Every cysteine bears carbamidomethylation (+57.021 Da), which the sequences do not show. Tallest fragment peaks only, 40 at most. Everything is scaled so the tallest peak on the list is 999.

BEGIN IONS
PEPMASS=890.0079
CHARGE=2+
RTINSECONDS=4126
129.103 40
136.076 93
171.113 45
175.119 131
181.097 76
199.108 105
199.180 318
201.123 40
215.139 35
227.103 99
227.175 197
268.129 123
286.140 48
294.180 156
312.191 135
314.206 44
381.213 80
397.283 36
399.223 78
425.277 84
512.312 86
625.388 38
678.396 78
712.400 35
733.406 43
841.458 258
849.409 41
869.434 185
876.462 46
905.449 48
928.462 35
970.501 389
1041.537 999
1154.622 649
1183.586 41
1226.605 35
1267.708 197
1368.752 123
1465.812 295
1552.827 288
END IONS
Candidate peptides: unidentified

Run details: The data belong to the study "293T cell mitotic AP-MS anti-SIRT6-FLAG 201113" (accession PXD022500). Sample origin: Homo sapiens. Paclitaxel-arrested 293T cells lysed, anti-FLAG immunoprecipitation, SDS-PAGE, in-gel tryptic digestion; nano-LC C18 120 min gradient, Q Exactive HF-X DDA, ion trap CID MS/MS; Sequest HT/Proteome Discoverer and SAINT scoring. The sample: strain: HEK293T; material: cells; treatment: paclitaxel (mitotic arrest); time: mitosis; medium: DMEM with 10% fetal bovine serum; extract: anti-FLAG immunoprecipitation, in-gel digest. Protein digestion was performed with trypsin. For these spectra the fragmentation method was HCD.